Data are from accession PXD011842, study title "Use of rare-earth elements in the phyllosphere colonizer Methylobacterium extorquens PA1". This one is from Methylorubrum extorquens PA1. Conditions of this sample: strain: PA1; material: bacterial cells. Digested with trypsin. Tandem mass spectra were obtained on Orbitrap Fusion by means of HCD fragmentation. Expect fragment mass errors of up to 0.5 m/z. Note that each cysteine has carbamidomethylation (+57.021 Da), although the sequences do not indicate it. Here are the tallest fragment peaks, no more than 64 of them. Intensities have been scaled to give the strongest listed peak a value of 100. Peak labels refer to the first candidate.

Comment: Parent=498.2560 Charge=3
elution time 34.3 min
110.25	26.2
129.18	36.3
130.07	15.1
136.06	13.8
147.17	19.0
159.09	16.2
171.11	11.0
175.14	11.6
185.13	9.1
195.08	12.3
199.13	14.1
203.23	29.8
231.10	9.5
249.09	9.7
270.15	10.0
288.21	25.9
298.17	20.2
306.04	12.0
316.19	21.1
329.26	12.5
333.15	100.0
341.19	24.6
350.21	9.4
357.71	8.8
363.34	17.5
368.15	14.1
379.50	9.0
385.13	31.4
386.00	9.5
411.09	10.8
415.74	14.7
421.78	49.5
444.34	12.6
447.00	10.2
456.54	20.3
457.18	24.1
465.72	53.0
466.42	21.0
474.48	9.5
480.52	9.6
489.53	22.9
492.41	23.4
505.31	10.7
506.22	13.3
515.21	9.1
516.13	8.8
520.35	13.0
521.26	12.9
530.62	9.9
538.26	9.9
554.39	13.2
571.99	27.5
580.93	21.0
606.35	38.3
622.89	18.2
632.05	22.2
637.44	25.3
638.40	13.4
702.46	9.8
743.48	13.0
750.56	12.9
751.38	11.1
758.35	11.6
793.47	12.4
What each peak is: y1+ +K (147.17), y2+ +W (333.15), y4+ +GD (505.31), y5+ +T (606.35), y6+ +H (743.48), y11++ (632.05), y11+++ (421.78), b2+ +TE (231.10), b3+ +H (368.15), b5+ +GL (538.26), b6+ +V (637.44), b7+ +L (750.56), b8++ +H (444.34), b11++ +TGD (580.93), y1-H2O+ (129.18), b3-H2O+ (350.21), a2+ (203.23), p-H2O+++ (492.41), imm H (110.25), imm W (159.09), b6+ iso1 (638.40)
Candidate: TEHGLVLHTGDWK
Match confidence: firm
Precursor mass error: -0.6 ppm
Intensity explained: 43%
Bond coverage: 9 of 12
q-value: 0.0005
Neutral mass: 1491.746 Da
Residues the ladder does not order: T1-E2, G4-L5, G10-D11